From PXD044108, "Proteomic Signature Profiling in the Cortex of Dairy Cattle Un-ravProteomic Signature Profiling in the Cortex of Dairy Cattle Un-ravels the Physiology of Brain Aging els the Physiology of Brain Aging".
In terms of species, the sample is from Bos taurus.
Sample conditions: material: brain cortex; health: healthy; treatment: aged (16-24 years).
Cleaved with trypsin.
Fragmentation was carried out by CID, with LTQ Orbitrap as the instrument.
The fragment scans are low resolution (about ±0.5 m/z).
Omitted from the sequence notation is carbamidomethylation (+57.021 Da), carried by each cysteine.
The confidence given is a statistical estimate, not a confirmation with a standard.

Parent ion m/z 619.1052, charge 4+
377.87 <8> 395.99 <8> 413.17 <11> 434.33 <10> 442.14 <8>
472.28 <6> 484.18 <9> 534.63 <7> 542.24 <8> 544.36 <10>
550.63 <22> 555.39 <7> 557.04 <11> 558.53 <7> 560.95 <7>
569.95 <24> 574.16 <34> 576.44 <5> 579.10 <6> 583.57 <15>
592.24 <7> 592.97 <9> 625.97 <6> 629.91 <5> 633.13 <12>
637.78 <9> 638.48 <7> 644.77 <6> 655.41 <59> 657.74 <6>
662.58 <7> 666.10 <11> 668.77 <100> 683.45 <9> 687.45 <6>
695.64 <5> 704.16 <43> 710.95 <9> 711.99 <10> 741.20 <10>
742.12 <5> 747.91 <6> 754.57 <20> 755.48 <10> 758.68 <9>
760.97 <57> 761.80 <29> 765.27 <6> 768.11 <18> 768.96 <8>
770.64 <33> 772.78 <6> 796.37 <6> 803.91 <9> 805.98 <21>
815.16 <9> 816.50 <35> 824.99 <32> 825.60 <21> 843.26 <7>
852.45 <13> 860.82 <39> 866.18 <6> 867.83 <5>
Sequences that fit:
1. ITQQAIVAQNAAVQAVTAHANILK - almost certain
PTMs: none
Chemical formula: C108H185N33O33
Theoretical neutral mass: 2472.3813 Da
Bonds covered: 10 of 23
From protein: MICOS complex subunit MIC60 (IMMT, F1MXX0)
Taxon: Bos taurus
Observed mass: 2472.392 Da
Residues whose order the peaks leave open: I1-A5, Q14-V16, T17-H19, A20-K24
Ions assigned: y13++ or y20+++ (668.77); b6 (655.41); y15++ (760.97); y14++ (704.16); y17++ (860.82); y17+++ (574.16); y16++ (824.99); y16+++ (550.63); b8 (825.60); b7 or b15++ (754.57); y11++ (583.57); y12++ (633.13); y8++ (434.33); b5 (542.24); y5 (558.53)